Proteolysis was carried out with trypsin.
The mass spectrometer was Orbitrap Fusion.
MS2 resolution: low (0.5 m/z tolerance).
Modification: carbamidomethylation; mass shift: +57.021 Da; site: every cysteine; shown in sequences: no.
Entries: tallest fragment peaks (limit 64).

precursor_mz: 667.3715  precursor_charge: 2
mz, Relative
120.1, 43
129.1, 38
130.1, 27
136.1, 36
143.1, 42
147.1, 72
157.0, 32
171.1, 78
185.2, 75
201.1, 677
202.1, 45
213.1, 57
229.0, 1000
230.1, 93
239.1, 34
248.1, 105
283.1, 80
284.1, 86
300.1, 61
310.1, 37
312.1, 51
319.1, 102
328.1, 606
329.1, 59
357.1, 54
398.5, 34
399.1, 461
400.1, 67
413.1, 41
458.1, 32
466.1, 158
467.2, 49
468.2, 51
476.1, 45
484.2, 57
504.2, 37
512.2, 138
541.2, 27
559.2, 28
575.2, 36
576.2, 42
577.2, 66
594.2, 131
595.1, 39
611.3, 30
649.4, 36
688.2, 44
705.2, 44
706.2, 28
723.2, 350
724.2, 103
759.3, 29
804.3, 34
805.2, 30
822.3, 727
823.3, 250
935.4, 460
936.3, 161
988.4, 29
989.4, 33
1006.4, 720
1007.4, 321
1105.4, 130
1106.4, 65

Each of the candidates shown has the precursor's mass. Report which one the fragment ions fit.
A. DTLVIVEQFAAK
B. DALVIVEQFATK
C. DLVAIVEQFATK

Best fit: C
b and y ion matches: 2 for A, 13 for B and 17 for C.

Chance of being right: 99%
Explained peaks: imm F (120.1), y1-H2O (129.1), y1 (147.1), a2 (201.1), b2 (229.0), y2 (248.1), a3 (300.1), b3-H2O (310.1), y3 (319.1), b3 (328.1), b4 (399.1), b4 iso1 (400.1), y4 (466.1), y4 iso1 (467.2), y8++ (468.2), a5 (484.2), b5 (512.2), y5-H2O (576.2), y5-NH3 (577.2), y5 (594.2), y5 iso1 (595.1), b6 (611.3), y6-H2O (705.2), y6 (723.2), y6 iso1 (724.2), y7-H2O (804.3), y7 (822.3), y7 iso1 (823.3), y8 (935.4), y8 iso1 (936.3), y9-H2O (988.4), y9-NH3 (989.4), y9 (1006.4), y9 iso1 (1007.4), y10 (1105.4), y10 iso1 (1106.4)